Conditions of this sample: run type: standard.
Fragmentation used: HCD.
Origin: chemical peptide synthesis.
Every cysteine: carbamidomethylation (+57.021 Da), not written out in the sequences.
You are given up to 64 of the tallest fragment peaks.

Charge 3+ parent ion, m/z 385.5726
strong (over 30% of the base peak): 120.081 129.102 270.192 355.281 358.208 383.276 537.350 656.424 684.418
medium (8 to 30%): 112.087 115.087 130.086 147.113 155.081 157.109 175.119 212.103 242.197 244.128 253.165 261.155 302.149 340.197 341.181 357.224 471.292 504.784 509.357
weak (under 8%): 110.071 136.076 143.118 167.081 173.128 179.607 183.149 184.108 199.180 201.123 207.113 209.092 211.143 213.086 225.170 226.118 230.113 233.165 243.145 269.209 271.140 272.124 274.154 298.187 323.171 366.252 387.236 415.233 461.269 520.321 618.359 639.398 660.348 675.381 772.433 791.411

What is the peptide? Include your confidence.
RLIPGFIPNK (0.99)

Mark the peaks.
imm(R-NH3) at 112.087, imm(F) at 120.081, y1-H2O at 129.102, y1-NH3 at 130.086, y1 at 147.113, int PG at 155.081, y3++ at 179.607, int IP-CO at 183.149, int PN-CO at 184.108, int IP at 211.143, int PN at 212.103, a2 at 242.197, y2-H2O at 243.145, y2-NH3 at 244.128, b2-NH3 at 253.165, y2 at 261.155, b2 at 270.192, int PGF at 302.149, y3-H2O at 340.197, y3-NH3 at 341.181, a3 at 355.281, y3 at 358.208, b3-NH3 at 366.252, b3 at 383.276, int IPGF at 415.233, y4 at 471.292, a5 at 509.357, b5-NH3 at 520.321, b5 at 537.350, y5 at 618.359, a6 at 656.424, y6 at 675.381, b6 at 684.418, y7 at 772.433

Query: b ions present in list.
b2, b3, b5 and b6.

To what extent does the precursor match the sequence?
That is an error of -1.0 ppm, since the calculated m/z is 385.5730.

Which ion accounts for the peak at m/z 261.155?
m/z 261.155 is y2: the last 2 residues (NK), charge 1+.